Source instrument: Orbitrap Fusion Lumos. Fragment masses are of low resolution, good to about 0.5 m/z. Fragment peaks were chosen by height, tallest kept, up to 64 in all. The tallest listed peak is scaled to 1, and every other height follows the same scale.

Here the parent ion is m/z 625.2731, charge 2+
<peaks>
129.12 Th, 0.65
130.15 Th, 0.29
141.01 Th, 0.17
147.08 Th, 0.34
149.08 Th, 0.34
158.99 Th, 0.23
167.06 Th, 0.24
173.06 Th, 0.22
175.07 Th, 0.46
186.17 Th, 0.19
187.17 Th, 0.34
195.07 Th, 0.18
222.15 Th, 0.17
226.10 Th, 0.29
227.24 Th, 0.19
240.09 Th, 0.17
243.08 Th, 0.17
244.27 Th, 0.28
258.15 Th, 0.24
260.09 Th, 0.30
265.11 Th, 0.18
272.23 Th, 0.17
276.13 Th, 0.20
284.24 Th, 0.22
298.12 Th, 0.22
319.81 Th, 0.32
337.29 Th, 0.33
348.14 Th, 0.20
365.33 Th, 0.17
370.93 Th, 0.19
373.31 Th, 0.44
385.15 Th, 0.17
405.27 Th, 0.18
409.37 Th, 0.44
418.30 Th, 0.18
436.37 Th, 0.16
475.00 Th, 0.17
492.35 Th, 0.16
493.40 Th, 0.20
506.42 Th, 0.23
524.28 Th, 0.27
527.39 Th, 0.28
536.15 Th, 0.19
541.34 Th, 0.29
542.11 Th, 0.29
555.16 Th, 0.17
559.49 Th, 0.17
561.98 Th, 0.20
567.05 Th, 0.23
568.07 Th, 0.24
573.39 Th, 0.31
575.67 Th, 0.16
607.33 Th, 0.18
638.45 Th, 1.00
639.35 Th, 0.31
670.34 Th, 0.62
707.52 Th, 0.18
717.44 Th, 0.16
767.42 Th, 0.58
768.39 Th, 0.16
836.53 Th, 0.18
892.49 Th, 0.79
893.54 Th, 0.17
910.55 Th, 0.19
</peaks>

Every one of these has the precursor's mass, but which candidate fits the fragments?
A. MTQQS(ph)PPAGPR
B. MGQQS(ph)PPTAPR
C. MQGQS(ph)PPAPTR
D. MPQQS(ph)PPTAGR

C - MQGQS(ph)PPAPTR. Counting the matched b and y ions gives 4 for A, 6 for B, 8 for C and 3 for D.

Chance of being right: 99%
Peak annotations: y1 at 175.07, b2-NH3 at 243.08, y2-H2O at 258.15, b2 at 260.09, y2 at 276.13, y6^2+ at 319.81, y3 at 373.31, y5-NH3 at 524.28, y5 at 541.34, y6 at 638.45, y6 isotope at 639.35, y7-H3PO4 at 707.52, y9-H3PO4 at 892.49, y9-H3PO4 isotope at 893.54